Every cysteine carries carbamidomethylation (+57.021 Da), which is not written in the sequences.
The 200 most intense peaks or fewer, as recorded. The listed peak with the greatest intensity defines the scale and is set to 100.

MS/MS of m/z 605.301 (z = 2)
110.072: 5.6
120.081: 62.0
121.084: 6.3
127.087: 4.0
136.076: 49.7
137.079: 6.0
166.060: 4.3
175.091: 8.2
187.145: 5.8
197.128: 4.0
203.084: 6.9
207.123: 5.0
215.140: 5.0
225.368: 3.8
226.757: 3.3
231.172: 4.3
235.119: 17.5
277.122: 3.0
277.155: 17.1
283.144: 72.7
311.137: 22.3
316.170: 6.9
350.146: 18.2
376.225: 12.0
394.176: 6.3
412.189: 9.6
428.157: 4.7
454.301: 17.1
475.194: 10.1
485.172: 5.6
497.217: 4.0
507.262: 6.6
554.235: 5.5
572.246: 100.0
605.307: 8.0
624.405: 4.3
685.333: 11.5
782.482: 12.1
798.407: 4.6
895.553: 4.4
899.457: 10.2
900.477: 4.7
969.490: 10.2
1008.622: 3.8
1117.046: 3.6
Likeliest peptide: FYTLIPHDFG - 99%
Modifications: none
Formula: C60H80N12O15
Intensity explained: 76%
Organism: Homo sapiens
Measured neutral mass: 1208.587 Da
Peak annotations:
110.072: imm. H
120.081: imm. F
121.084: imm. F iso1
136.076: imm. Y
137.079: imm. Y iso1
187.145: internal TL-CO
197.128: internal TL-H2O
207.123: internal PH-CO
215.140: internal TL
235.119: internal PH
283.144: a2
311.137: b2
350.146: internal PHD
394.176: b3-H2O
412.189: b3
475.194: y4
497.217: internal PHDF
507.262: b4-H2O
554.235: y5-H2O
572.246: y5
685.333: y6
798.407: y7
899.457: y8
969.490: b8-H2O

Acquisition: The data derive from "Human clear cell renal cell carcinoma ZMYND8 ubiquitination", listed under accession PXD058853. Material from Homo sapiens was analysed. The sample: strain: HEK293T; material: cell lysate immunoprecipitate; genotype: overexpression of tagged ZMYND8, ubiquitin and SPOP. The peptides result from digestion with trypsin. The experiment used LTQ Orbitrap Elite as its mass spectrometer. Multiply charged fragments may be listed at their singly charged m/z, since the data were charge-deconvoluted.